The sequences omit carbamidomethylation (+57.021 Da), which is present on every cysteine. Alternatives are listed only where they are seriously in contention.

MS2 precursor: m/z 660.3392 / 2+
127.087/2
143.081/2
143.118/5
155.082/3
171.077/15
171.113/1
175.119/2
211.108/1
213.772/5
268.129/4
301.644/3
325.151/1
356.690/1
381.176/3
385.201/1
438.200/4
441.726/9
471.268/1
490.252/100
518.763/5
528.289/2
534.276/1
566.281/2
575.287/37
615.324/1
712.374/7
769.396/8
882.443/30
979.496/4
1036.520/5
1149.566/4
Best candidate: GIP[Oxidation]GPP[Oxidation]GPSGPAGAR (confidence 0.90)
Mods: oxidation on P3 and oxidation on P6
Monoisotopic mass: 1318.6630 Da
Precursor mass error: +0.7 ppm
Intensity explained: 97%
Bonds covered: 10 of 14
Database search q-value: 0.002
Precursor neutral mass: 1318.664 Da
Residues the ladder does not order: G1-I2, P11-A14
Labelled peaks:
* 490.252 = y11^2
* 575.287 = y13^2
* 882.443 = y10
* 171.077 = internal P[Oxidation]G
* 441.726 = y10^2
* 769.396 = y9
* 712.374 = y8
* 518.763 = y12^2
* 1036.520 = y12
* 143.118 = a2
* 979.496 = y11
* 1149.566 = y13
* 268.129 = internal P[Oxidation]GP
* 438.200 = internal P[Oxidation]GPP[Oxidation]G
* 155.082 = internal GP
* 381.176 = internal P[Oxidation]GPP[Oxidation]
* 127.087 = internal GP-CO
* 528.289 = y6
* 143.081 = internal P[Oxidation]G-CO
* 175.119 = y1
* 566.281 = y13-H2O^2
* 471.268 = y5
* 615.324 = y7
* 356.690 = y8^2
* 385.201 = y9^2
* 325.151 = internal GPP[Oxidation]G
* 171.113 = b2
* 211.108 = internal PP[Oxidation]

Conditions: Organism: Xenopus laevis. enzyme=trypsin. Spectra were recorded on Q Exactive HF-X using HCD fragmentation.